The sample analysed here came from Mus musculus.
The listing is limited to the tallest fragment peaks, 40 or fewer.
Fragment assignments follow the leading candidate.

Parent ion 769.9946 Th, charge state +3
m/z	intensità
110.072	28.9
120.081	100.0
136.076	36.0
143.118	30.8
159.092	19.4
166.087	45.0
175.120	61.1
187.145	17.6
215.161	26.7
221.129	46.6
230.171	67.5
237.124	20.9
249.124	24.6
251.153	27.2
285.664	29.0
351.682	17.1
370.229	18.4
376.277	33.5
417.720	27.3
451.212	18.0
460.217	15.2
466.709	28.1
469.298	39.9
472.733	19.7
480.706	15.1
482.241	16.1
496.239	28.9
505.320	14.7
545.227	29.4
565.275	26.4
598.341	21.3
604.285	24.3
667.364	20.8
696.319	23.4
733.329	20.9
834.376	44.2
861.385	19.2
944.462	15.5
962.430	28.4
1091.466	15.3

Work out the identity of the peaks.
{"y1": 175.120, "y4": 604.285, "y5": 733.329, "y6": 861.385, "y7": 962.430, "y8": 1091.466, "b2²⁺": 251.153, "b3-H3PO4²⁺": 285.664, "b7-H3PO4²⁺": 451.212, "F immonium": 120.081, "W immonium": 159.092, "cleaved tag": 230.171}

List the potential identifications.
(+229.16)-RDS(+79.97)C(+57.02)GGGAFETQENWER - 98%

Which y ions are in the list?
y1, y4, y5, y6, y7 and y8.

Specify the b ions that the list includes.
b2.

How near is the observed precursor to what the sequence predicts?
Theory gives m/z 769.9932; the error is then +1.8 ppm.

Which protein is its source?
Sterol regulatory element-binding protein cleavage-activating protein (Scap, Q6GQT6), residues 819 to 835.